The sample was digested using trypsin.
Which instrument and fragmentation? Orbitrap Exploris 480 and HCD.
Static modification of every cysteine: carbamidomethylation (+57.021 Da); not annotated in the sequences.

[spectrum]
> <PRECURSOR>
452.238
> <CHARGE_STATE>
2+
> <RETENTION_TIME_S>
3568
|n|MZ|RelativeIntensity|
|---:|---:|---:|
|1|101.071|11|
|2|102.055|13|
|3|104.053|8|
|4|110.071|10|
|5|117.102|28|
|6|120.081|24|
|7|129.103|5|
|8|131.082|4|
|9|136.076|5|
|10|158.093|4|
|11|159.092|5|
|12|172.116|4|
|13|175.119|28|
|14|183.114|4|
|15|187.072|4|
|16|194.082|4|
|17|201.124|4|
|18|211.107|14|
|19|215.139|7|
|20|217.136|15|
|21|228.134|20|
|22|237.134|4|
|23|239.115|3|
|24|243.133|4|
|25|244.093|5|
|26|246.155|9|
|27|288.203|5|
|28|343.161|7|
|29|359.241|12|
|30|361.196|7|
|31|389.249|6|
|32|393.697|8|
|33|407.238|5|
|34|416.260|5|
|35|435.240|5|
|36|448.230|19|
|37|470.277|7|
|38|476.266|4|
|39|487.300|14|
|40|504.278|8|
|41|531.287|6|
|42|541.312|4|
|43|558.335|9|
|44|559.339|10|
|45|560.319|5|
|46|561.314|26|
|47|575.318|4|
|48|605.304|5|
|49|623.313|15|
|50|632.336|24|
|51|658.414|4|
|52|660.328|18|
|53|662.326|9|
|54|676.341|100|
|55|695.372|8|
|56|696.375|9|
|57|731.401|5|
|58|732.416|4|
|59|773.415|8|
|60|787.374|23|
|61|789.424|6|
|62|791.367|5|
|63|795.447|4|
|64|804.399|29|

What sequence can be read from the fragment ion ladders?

Neutral mass 902.461 Da (precursor m/z 452.238, 2+).

In the y series, reading runs from the C-terminus and begins at water plus a proton (19.018):
y1 175.119: +156.101 = R
y2 361.196: +186.077 = W
y3 448.230: +87.034 = S
y4 561.314: +113.084 = L/I
y5 676.341: +115.027 = D
y6 804.399: +128.058 = Q
Step from the final y ion to the whole peptide (MH+): 99.07 = V

b series read N-terminus first; origin at a proton (1.007):
b2 228.134: +227.127 = a gap (could be A + R, or L/I + N, or Q + V, in either order)
b3 343.161: +115.027 = D

We match the spectrum to VQDLSWR, calculated mass 902.461 Da. Telling L from I takes more than these masses.

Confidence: confident
Annotation: [(175.119, "y1 +R"), (361.196, "y2 +W"), (448.230, "y3 +S"), (561.314, "y4 +L"), (676.341, "y5 +D"), (804.399, "y6 +Q"), (228.134, "b2 +VQ"), (343.161, "b3 +D"), (158.093, "y1-NH3"), (787.374, "y6-NH3"), (393.697, "y6-H2O 2+"), (211.107, "b2-NH3"), (183.114, "int LS-H2O"), (201.124, "int LS"), (244.093, "int QD"), (101.071, "Q immonium"), (159.092, "W immonium")]
Another precursor seems to contribute: LTHTIEVAQIAR (3+, m/z 451.26): b2 215.139, y2 246.155, y3 359.241, y4 487.300, y5 558.335, b6 695.372